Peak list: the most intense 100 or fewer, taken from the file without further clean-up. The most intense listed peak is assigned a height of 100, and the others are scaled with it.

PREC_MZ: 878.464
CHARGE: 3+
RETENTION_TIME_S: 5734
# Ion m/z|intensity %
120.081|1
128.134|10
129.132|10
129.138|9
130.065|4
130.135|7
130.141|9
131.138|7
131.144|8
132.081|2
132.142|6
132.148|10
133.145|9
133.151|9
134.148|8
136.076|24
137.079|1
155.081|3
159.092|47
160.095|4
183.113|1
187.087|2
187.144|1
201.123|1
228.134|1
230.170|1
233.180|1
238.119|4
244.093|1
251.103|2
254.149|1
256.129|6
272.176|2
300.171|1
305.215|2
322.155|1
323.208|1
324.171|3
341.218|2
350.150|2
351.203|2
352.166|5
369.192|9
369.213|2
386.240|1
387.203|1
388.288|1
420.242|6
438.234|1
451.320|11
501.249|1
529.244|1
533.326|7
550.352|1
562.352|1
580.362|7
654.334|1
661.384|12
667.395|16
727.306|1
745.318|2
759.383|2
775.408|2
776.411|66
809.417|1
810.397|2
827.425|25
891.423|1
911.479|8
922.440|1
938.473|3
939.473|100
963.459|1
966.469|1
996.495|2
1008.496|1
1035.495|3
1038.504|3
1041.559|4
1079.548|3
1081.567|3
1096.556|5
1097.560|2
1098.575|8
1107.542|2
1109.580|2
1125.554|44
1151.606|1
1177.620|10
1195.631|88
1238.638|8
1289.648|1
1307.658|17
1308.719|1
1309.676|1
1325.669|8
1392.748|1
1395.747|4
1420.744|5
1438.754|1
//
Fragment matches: 128.134 = tag reporter, 129.132 = tag reporter, 129.138 = tag reporter, 130.135 = tag reporter, 130.141 = tag reporter, 131.138 = tag reporter, 131.144 = tag reporter, 132.142 = tag reporter, 132.148 = tag reporter, 133.145 = tag reporter, 133.151 = tag reporter, 134.148 = tag reporter, 136.076 = immonium Y, 137.079 = immonium Y 13C, 155.081 = internal PG, 159.092 = immonium W, 160.095 = immonium W 13C, 183.113 = internal IS-H2O, 201.123 = internal IS, 238.119 = internal PGT-H2O, 244.093 = internal QD, 256.129 = internal PGT, 272.176 = internal WI-CO, 300.171 = internal WI, 305.215 = intact tag, 322.155 = internal YW-CO, 350.150 = internal YW, 369.192 = internal WIS-H2O, 369.213 = internal LPGT, 387.203 = internal WIS, 420.242 = b1, 451.320 = y1, 529.244 = internal PGTLC(cam), 533.326 = b2, 562.352 = y2-H2O, 580.362 = y2, 661.384 = b3, 667.395 = y3, 759.383 = b4-NH3, 776.411 = b4, 809.417 = y4-H2O, 810.397 = y4-NH3, 827.425 = y4, 911.479 = a5, 922.440 = b5-NH3, 939.473 = b5, 1041.559 = y6, 1097.560 = a6, 1098.575 = y7, 1107.542 = b6-H2O, 1125.554 = b6, 1177.620 = y8-H2O, 1195.631 = y8, 1238.638 = b7, 1307.658 = b8-H2O, 1308.719 = y9, 1325.669 = b8, 1395.747 = y10, 1420.744 = b9-H2O, 1438.754 = b9
Interpretation: (tmtpro)-DIQDYWISLPGTLC(cam)SEK(tmtpro) - 99%
Modifications: a TMTpro tag on the N-terminus, carbamidomethylation on C14 and a TMTpro tag on K17; Intensity explained: 90%; Source protein: Glypican-1 (Gpc1, P35053); Residues: 388-404; Observed mass: 2632.370 Da; Order not shown by the fragments: T12-L13

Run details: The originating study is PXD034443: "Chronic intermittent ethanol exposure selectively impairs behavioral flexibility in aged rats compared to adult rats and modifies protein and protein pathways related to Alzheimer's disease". The analysed material came from Rattus norvegicus. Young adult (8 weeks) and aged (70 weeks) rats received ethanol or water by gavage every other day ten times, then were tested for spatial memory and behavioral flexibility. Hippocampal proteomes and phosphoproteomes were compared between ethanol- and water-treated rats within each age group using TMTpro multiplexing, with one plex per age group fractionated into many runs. Experimental condition: material: hippocampus; time: aged (70 weeks old at start); tmt mix: ethanol gavage and water gavage rats; fraction: 7. The enzyme used for digestion was trypsin. Instrument = Q Exactive HF.